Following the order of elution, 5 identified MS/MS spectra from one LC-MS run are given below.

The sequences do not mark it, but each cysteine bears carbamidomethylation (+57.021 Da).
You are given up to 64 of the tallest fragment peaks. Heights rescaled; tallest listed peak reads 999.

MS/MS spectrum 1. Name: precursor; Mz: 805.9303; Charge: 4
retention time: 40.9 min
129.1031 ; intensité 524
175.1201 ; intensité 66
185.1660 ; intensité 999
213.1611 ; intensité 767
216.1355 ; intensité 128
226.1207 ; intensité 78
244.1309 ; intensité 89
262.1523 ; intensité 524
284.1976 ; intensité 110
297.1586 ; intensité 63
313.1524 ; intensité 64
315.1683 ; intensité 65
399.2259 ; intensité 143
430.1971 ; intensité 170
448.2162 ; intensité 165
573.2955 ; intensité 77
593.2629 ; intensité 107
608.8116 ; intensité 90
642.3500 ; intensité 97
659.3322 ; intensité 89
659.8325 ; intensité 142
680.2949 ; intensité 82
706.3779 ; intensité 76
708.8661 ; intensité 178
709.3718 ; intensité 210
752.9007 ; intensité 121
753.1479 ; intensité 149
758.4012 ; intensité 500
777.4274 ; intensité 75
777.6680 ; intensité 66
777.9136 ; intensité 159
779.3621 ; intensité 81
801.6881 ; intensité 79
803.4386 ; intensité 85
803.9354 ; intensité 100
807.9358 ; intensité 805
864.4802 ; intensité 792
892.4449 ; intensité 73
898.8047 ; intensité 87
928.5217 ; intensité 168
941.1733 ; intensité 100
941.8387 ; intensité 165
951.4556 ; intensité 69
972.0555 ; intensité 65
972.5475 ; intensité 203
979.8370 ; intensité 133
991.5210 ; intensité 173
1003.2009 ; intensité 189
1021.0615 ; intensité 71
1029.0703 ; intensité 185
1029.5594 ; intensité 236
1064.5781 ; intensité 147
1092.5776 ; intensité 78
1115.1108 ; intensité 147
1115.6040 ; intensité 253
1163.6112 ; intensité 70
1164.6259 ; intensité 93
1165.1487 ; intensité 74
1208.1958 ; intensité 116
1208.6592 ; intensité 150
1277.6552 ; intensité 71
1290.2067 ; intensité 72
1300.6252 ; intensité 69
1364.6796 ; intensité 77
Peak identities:
| m/z | ion |
|---|---|
| 175.1201 | y1 |
| 262.1523 | y2 |
| 448.2162 | y4 |
| 573.2955 | y10++ |
| 608.8116 | y11++ |
| 659.3322 | y12++ |
| 708.8661 | y13++ |
| 758.4012 | y14++ |
| 807.9358 | y15++ |
| 864.4802 | y16++ |
| 928.5217 | y17++ |
| 972.0555 | y18++ |
| 1029.0703 | y19++ |
| 1064.5781 | y20++ |
| 1115.1108 | y21++ |
| 1164.6259 | y22++ |
| 941.1733 | y26+++ |
| 1003.2009 | y28+++ |
| 213.1611 | b2 |
| 284.1976 | b3 |
| 399.2259 | b4 |
| 642.3500 | b6 |
| 892.4449 | b8 |
| 991.5210 | b9 |
| 1092.5776 | b10 |
| 1163.6112 | b11 |
| 1277.6552 | b12 |
| 1364.6796 | b13 |
| 803.4386 | b15++ |
| 430.1971 | y4-H2O |
| 1300.6252 | y12-NH3 |
| 1029.5594 | b20-NH3++ |
| 185.1660 | a2 |
| 216.1355 | SK internal |
| 244.1309 | DK internal |
| 315.1683 | ADK internal |
| 659.8325 | y12++ iso1 |
| 709.3718 | y13++ iso1 |
| 803.9354 | b15++ iso1 |
| 1115.6040 | y21++ iso1 |
ID: IVADKDYSVTANSKIVVVTAGVRQQEGESR selected as M+1
Reliability: high, 90%

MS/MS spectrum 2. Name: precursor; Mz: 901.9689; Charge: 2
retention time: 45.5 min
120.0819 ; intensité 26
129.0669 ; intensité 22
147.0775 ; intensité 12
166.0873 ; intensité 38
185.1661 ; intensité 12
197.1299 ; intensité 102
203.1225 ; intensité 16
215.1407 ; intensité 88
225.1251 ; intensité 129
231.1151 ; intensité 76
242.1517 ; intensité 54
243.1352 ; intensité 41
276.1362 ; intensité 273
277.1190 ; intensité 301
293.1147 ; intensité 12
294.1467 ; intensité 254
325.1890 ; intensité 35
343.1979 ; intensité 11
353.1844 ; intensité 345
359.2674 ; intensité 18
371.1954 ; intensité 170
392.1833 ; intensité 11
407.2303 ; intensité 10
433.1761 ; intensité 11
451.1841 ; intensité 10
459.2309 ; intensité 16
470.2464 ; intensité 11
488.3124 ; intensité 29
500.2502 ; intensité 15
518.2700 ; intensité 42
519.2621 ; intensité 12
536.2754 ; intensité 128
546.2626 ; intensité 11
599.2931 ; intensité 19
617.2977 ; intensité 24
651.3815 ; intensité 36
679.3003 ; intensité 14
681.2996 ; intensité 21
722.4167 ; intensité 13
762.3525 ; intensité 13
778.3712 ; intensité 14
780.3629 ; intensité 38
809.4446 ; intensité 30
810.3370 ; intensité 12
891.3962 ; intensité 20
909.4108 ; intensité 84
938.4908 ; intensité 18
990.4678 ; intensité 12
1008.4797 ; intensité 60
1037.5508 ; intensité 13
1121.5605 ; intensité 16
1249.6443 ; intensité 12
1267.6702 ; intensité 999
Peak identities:
| m/z | ion |
|---|---|
| 359.2674 | y3 |
| 488.3124 | y4 |
| 651.3815 | y5 |
| 722.4167 | y6 |
| 809.4446 | y7 |
| 938.4908 | y8 |
| 1037.5508 | y9 |
| 1267.6702 | y11 |
| 1249.6443 | y11-H2O |
| 518.2700 | b4-H2O |
| 519.2621 | b4-NH3 |
| 243.1352 | a2 |
| 392.1833 | YEV internal |
| 451.1841 | ESAY internal |
| 459.2309 | MVVE internal |
ID: (+42.01)-EVHKMVVESAYEVIK
Reliability: very high, 99%

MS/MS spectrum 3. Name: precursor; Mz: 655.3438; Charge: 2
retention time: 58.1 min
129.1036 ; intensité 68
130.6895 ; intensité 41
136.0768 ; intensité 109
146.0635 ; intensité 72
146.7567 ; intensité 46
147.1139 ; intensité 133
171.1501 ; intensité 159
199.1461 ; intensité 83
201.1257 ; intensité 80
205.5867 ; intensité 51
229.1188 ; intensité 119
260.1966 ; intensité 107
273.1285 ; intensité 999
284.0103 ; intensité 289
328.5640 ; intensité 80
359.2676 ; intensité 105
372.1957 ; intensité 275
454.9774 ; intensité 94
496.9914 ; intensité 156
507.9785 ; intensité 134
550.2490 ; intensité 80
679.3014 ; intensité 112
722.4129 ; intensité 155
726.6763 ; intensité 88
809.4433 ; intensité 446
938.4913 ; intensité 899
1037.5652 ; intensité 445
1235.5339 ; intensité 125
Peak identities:
| m/z | ion |
|---|---|
| 147.1139 | y1 |
| 260.1966 | y2 |
| 359.2676 | y3 |
| 722.4129 | y6 |
| 809.4433 | y7 |
| 938.4913 | y8 |
| 1037.5652 | y9 |
| 273.1285 | b2 |
| 372.1957 | b3 |
| 129.1036 | y1-H2O |
| 146.0635 | a1 |
| 171.1501 | VV-CO internal |
| 199.1461 | VV internal |
| 201.1257 | VE-CO internal |
| 229.1188 | VE internal |
| 136.0768 | immonium Y |
ID: (+42.01)-MVVESAYEVIK
Reliability: high, 90%

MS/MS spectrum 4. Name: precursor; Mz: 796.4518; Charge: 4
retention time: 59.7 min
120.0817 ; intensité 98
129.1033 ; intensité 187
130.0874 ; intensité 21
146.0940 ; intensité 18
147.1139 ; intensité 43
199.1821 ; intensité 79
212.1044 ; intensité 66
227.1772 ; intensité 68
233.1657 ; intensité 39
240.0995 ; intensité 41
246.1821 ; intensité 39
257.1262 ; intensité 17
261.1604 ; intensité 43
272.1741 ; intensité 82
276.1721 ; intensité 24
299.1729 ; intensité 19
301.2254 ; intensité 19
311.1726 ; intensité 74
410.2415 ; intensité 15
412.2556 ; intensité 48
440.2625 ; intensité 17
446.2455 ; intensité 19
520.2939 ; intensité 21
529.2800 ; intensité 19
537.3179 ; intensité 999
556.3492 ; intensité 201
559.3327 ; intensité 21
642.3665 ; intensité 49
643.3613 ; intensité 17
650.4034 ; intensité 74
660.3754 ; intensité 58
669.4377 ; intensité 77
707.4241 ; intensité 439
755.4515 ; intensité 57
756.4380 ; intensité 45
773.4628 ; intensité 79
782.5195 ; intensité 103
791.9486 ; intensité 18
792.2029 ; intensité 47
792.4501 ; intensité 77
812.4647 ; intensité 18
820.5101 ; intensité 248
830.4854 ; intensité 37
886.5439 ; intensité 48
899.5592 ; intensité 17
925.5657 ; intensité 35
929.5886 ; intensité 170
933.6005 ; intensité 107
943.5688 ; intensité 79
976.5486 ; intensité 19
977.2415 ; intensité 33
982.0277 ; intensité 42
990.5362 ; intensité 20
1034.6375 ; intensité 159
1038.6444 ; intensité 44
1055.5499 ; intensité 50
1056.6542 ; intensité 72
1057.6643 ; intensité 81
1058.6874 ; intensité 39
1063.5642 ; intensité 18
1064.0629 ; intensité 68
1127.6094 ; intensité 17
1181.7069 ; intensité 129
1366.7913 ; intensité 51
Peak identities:
| m/z | ion |
|---|---|
| 147.1139 | y1 |
| 246.1821 | y2 |
| 556.3492 | y5 |
| 669.4377 | y6 |
| 782.5195 | y7 |
| 929.5886 | y8 |
| 257.1262 | b2 |
| 1063.5642 | b18++ |
| 1127.6094 | b19++ |
| 129.1033 | y1-H2O |
| 130.0874 | y1-NH3 |
| 240.0995 | b2-NH3 |
| 791.9486 | parent-H2O++++ |
| 792.2029 | parent-NH3++++ |
| 120.0817 | immonium F |
| 792.4501 | parent-NH3++++ iso1 |
ID: QQEGESRLNLVQRNVNIFKFIIPNVVK
Reliability: high, 90%

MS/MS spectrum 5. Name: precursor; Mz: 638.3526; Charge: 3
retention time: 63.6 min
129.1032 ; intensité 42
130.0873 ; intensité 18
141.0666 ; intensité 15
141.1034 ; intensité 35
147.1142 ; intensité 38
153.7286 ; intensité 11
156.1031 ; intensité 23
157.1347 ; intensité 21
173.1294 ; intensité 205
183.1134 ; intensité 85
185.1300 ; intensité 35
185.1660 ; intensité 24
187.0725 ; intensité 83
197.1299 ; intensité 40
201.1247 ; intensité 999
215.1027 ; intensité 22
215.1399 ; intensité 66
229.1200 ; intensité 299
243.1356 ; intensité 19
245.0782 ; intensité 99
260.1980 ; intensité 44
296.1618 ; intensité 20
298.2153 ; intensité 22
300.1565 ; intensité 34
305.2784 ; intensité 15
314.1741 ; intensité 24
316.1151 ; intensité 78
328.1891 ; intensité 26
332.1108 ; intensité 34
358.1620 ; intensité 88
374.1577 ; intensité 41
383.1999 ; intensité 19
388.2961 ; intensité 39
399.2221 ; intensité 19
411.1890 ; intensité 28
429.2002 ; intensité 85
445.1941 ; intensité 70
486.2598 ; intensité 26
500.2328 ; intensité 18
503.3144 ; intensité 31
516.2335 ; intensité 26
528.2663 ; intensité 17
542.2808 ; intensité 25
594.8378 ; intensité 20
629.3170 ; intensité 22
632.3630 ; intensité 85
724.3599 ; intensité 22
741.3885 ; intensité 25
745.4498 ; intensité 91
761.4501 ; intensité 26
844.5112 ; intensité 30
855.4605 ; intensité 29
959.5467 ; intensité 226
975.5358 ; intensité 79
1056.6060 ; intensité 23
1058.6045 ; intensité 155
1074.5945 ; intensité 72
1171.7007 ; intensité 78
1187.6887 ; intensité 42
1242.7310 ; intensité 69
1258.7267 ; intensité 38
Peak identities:
| m/z | ion |
|---|---|
| 147.1142 | y1 |
| 260.1980 | y2 |
| 388.2961 | y3 |
| 503.3144 | y4 |
| 632.3630 | y5 |
| 745.4498 | y6 |
| 844.5112 | y7 |
| 959.5467 | y8 |
| 1058.6045 | y9 |
| 1171.7007 | y10 |
| 1242.7310 | y11 |
| 243.1356 | b2 |
| 314.1741 | b3 |
| 429.2002 | b4 |
| 855.4605 | b8 |
| 129.1032 | y1-H2O |
| 130.0873 | y1-NH3 |
| 296.1618 | b3-H2O |
| 411.1890 | b4-H2O |
| 724.3599 | b7-H2O |
| 215.1399 | a2 |
| 298.2153 | LAL internal |
| 300.1565 | LAD internal |
| 316.1151 | ADE internal |
| 328.1891 | LVD internal |
| 358.1620 | DEL internal |
| 486.2598 | LEDK internal |
ID: (+42.01)-SLADELALVDVLEDKLK
Reliability: very high, 99%

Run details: The sample analysed here came from Homo sapiens. The sample was digested using trypsin. Fragmentation by HCD.